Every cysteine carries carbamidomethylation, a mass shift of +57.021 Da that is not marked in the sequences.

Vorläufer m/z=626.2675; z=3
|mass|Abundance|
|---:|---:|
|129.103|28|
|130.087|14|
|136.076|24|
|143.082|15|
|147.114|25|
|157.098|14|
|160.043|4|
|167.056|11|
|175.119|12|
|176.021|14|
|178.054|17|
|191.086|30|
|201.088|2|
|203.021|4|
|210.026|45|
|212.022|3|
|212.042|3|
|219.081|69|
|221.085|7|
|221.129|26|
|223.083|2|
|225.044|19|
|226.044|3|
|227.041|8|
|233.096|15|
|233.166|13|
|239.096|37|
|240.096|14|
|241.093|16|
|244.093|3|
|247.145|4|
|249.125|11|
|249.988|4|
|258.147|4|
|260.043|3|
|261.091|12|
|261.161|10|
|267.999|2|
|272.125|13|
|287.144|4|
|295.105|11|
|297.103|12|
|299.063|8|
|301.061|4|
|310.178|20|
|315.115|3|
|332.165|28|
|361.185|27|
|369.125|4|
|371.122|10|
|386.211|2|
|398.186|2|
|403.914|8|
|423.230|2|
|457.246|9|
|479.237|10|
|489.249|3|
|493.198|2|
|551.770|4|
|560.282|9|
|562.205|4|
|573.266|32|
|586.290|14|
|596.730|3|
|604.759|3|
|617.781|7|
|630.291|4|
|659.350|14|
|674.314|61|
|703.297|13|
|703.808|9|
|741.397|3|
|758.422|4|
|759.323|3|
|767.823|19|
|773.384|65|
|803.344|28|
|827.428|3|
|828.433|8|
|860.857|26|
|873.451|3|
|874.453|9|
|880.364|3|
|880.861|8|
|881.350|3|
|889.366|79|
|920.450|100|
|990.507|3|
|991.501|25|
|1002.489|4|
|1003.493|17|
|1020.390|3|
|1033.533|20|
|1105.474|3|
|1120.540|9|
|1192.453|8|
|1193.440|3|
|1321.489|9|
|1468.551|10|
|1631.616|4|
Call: VGDAECDRICDEFYK [0.99]
Modified residues: only the fixed ones | Calculated mass: 1875.7767 Da | Precursor error: +2.1 ppm | Cleavages seen: 9 of 14 | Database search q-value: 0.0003 | Neutral mass: 1875.781 Da | Residues the ladder does not order: C6-D11
Annotation: {"889.366": "y_14²⁺", "129.103": "a_2", "803.344": "y_12²⁺", "860.857": "y_13²⁺", "147.114": "y_1", "136.076": "Y immonium", "310.178": "y_2", "767.823": "y_11²⁺", "157.098": "b_2", "586.290": "y_4", "130.087": "y_1-NH3", "272.125": "b_3", "703.297": "y_10²⁺", "457.246": "y_3", "880.861": "y_14-NH3²⁺", "880.364": "y_14-H2O²⁺", "244.093": "internal GDA"}
Likely co-fragmented peptide: SMIFVTPDGER (2+, m/z 626.31): y_1 175.119, b_2 219.081, b_3 332.165, y_3 361.185, b_4 479.237, y_5 573.266, y_6 674.314, y_7 773.384, y_8 920.450, y_9 1033.533

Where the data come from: The protease used was trypsin. The spectra were recorded on Q Exactive.